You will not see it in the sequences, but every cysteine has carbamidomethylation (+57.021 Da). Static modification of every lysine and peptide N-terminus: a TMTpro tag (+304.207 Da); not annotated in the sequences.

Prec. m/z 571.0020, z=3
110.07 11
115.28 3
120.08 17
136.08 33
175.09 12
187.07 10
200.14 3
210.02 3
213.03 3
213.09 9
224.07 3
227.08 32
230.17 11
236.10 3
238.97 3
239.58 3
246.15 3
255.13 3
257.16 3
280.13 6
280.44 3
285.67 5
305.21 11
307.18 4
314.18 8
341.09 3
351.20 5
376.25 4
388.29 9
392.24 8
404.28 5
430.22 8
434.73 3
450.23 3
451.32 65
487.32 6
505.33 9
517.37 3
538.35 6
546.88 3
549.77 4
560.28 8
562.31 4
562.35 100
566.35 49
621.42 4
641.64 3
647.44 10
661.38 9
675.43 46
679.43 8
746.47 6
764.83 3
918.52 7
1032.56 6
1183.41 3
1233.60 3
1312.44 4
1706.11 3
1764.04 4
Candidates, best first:
1. SLGIADGNLDK | 0.99
Modifications: only the fixed ones | Chemical formula: C62[13C]14H129N15[15N]4O24 | Calculated monoisotopic mass: 1709.9809 Da | Share of listed intensity explained: 54% | Backbone bonds with an ion: 9 of 10 | Measured neutral mass: 1709.984 Da
Ions assigned:
internal AD	187.07
intact tag	305.21
b1	392.24
y1	451.32
b2-18	487.32
b2	505.33
b3	562.35
y2	566.35
a4	647.44
b4	675.43
y3	679.43
b5	746.47
b7	918.52
b8	1032.56

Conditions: Proteins were cut into peptides with trypsin. Mass spectrometer: Orbitrap Exploris 480. Peaks come from MaxQuant's processed lists, in which most multiply charged fragments are given as 1+.